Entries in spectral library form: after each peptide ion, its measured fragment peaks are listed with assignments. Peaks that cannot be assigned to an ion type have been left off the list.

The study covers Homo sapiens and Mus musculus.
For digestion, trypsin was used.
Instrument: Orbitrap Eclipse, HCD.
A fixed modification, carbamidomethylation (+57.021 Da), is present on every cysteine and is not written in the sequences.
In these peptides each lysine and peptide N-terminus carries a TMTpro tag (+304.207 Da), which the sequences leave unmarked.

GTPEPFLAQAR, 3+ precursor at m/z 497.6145
120.081=7.5 "F immonium"
158.092=6.2 "y1-NH3"
175.119=19.3 "y1"
199.108=5.2 "internal TP"
200.103=7.0 "internal AQ"
217.134=29.9 "internal PF-CO"
227.103=8.9 "internal PE"
229.130=7.4 "y2-NH3"
245.129=18.5 "internal PF"
246.156=4.9 "y2"
261.160=4.3 "internal FL"
305.215=12.8 "tag ion"
357.188=5.2 "y3-NH3"
358.213=9.0 "internal PFL"
362.236=22.7 "b1"
374.215=7.1 "y3"
428.225=5.5 "y4-NH3"
429.250=4.5 "internal PFLA"
435.289=21.9 "a2"
445.252=30.7 "y4"
445.273=22.1 "b2-H2O"
463.284=100.0 "b2"
558.336=53.5 "y5"
661.384=16.6 "a4"
688.376=4.1 "y6-NH3"
689.379=46.5 "b4"
705.404=41.2 "y6"
802.456=57.1 "y7"
913.488=4.9 "y8-H2O"
Assignment confidence: 99%

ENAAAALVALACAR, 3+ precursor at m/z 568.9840
157.133=6.1 "internal AL-CO"
158.092=7.0 "y1-NH3"
175.119=19.6 "y1"
185.128=10.1 "internal AL"
204.080=5.2 "internal AC-CO"
229.129=8.6 "y2-NH3"
232.075=9.3 "internal AC"
246.156=6.1 "y2"
284.197=9.1 "internal ALV"
305.214=10.2 "tag ion"
389.160=16.4 "y3-NH3"
406.187=15.7 "y3"
434.257=14.1 "b1"
460.197=8.4 "y4-NH3"
477.224=38.7 "y4"
548.300=46.4 "b2"
590.308=51.4 "y5"
591.342=10.0 "a3"
619.337=100.0 "b3"
661.345=99.0 "y6"
662.381=5.5 "a4"
690.374=74.8 "b4"
760.413=69.9 "y7"
761.411=77.2 "b5"
832.448=98.1 "b6"
873.496=24.3 "y8"
944.533=12.9 "y9"
945.532=16.6 "b7"
1015.570=8.1 "y10"
Assignment confidence: 99%

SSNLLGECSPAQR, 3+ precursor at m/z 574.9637
175.119=13.5 "y1"
187.071=5.7 "internal GE"
286.151=5.2 "y2-NH3"
297.155=5.6 "internal PAQ"
305.214=4.8 "tag ion"
374.214=3.8 "y3"
392.247=7.9 "b1"
454.241=10.4 "y4-NH3"
461.268=5.8 "b2-H2O"
471.267=27.6 "y4"
479.278=10.1 "b2"
558.299=19.8 "y5"
565.326=14.0 "a3"
593.322=100.0 "b3"
678.411=22.8 "a4"
706.405=52.8 "b4"
718.330=27.8 "y6"
819.489=5.8 "b5"
847.372=8.6 "y7"
886.383=4.1 "y8-H2O"
904.394=72.0 "y8"
1017.478=10.9 "y9"
Assignment confidence: 99%

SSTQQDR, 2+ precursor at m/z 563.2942
158.092=19.2 "y1-NH3"
175.119=100.0 "y1"
273.119=11.3 "y2-NH3"
290.146=7.7 "y2"
392.247=12.5 "b1"
401.178=7.6 "y3-NH3"
418.204=8.6 "y3"
479.278=11.5 "b2"
529.237=7.8 "y4-NH3"
580.326=17.0 "b3"
708.385=14.8 "b4"
734.343=7.0 "y6"
951.466=10.5 "b6"
Assignment confidence: 99%